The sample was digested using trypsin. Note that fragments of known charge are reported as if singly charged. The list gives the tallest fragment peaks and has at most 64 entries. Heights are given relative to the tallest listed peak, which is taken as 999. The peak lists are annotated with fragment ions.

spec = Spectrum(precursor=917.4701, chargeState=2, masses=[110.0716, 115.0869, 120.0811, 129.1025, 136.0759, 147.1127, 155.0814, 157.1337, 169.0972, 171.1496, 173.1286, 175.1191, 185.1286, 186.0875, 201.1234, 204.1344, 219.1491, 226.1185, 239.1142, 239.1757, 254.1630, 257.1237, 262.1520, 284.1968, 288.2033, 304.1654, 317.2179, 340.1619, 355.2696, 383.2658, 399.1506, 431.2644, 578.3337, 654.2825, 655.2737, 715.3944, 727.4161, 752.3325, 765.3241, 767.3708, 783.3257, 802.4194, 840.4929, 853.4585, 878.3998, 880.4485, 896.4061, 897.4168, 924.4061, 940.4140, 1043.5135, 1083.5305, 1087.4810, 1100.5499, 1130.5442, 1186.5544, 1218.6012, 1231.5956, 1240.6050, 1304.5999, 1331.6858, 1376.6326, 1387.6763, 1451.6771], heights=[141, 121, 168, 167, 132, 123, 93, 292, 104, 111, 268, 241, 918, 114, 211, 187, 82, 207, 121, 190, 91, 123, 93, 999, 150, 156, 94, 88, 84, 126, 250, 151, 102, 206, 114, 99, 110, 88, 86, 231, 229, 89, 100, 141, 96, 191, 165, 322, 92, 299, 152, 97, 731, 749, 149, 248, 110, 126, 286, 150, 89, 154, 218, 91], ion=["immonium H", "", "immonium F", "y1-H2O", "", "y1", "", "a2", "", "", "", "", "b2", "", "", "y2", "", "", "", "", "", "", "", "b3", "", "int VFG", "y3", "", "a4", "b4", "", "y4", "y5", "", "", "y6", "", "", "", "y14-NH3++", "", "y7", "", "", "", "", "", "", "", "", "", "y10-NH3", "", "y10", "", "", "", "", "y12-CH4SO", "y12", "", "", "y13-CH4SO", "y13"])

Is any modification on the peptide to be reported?
Yes; oxidation on M7.

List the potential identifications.
ALVVFGM[+15.9949]PSNSHFNLGK
Certainty: near certain, 99%
Close rivals: none

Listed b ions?
b2, b3 and b4.